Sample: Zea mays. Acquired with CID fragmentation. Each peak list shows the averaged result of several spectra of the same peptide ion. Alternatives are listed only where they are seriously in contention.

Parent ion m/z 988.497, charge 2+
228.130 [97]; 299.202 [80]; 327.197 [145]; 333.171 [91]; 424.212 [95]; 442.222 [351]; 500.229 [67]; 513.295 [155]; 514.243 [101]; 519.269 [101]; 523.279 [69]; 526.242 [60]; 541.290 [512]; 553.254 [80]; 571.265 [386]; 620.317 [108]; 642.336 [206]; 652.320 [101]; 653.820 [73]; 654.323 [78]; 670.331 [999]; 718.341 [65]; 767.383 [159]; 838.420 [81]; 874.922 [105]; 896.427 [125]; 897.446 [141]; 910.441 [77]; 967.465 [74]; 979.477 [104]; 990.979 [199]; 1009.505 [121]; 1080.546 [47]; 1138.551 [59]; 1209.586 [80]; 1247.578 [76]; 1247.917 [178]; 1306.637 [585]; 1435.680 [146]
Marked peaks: y3 +GEK = 333.171 | y5 +SV = 519.269 | y6 +T = 620.317 | y8 +EF = 896.427 | y9 +L = 1009.505 | y10 +E = 1138.551 | y12 +PA = 1306.637 | y12²⁺ = 653.820 | y13 +E = 1435.680 | y13²⁺ = 718.341 | y16²⁺ +VDV = 874.922 | y17²⁺ +A = 910.441 | b3 +GVA = 228.130 | b4 +V = 327.197 | b5 +D = 442.222 | b6 +V = 541.290 | b7 +E = 670.331 | b8 +P = 767.383 | b9 +A = 838.420 | b10 +E = 967.465 | b11 +L = 1080.546 | b12 +E = 1209.586 | b5-H2O = 424.212 | b6-H2O = 523.279 | b7-H2O = 652.320 | a4 = 299.202 | a6 = 513.295 | a7 = 642.336 | p-H2O²⁺ = 979.477 | y12²⁺ iso1 = 654.323
Best candidate: GVAVDVEPAELEFTSVGEK [confident]
Formula: C87H138N20O32
Bonds covered: 14 of 18